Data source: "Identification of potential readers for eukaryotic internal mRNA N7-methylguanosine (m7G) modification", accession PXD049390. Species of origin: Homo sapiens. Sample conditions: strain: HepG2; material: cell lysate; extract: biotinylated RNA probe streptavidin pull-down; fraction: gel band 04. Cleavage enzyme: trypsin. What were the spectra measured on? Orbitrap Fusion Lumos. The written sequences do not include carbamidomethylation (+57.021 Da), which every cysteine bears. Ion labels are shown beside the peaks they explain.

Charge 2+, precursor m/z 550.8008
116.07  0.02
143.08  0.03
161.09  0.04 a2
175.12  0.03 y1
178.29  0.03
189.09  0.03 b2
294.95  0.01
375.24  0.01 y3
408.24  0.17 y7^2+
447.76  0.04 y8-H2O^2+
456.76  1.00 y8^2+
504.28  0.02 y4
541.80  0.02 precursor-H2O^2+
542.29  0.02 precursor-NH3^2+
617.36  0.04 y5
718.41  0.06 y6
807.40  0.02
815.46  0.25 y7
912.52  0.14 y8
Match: STPPTLETVR
Chance of being right: 99%
PTMs: none
Calculated mass: 1099.5873 Da
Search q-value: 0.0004
Source protein: RING finger protein 214 (RNF214, Q8ND24)